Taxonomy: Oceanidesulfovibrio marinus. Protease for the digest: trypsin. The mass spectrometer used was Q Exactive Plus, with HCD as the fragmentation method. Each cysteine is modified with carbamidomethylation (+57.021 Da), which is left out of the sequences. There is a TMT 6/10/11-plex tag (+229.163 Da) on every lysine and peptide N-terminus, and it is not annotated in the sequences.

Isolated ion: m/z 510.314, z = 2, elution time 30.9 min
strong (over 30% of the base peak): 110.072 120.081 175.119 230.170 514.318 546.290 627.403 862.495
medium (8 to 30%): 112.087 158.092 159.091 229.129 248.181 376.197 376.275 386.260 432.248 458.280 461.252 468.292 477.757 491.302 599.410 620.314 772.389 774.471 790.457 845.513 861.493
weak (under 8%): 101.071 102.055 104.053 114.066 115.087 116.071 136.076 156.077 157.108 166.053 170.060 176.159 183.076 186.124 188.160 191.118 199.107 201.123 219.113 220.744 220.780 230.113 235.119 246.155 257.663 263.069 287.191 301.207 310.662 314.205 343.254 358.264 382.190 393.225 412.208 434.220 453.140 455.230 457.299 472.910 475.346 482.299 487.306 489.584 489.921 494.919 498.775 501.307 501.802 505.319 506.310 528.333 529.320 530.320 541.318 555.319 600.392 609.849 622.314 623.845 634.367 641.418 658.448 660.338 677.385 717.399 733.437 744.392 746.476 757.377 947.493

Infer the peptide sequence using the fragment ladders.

The 2+ precursor at m/z 510.314 corresponds to a neutral mass of 1018.613 Da.

From a start of water plus a proton (19.018), the y ions read from the C-terminal end:
y1 175.119: +156.101 = R
y2 246.155: +71.036 = A
y3 393.225: +147.070 = F
y4 506.310: +113.085 = L/I
y5 634.367: +128.057 = Q
y6 733.437: +99.070 = V
Remainder from the last y ion to MH+: 286.18 = G with the terminal +229.16

b series from the N-terminal end, starting value H+ (1.007):
b1 287.191: +286.184 = G with the terminal +229.16
b2 386.260: +99.069 = V
b3 514.318: +128.058 = Q
b4 627.403: +113.085 = L/I
b5 774.471: +147.068 = F
b6 845.513: +71.042 = A
Delta (MH+ - H2O - last b): 156.10 = R

Peptide: GVQIFAR | calculated mass: 1018.613 Da. The steps do not tell L from I, so the letters chosen there are not shown by the ladders.

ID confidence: firm
Fragment ions:
175.119  y1
120.081  imm F
627.403  b4
230.170  whole tag
514.318  b3
774.471  b5
158.092  y1-NH3
229.129  y2-NH3
386.260  b2
112.087  imm R-NH3
845.513  b6
376.197  y3-NH3
599.410  a4
634.367  y5
287.191  b1
358.264  a2
501.307  prec-H2O++
246.155  y2
157.108  y1-H2O
501.802  prec-NH3++
746.476  a5
101.071  imm Q
733.437  y6
506.310  y4
393.225  y3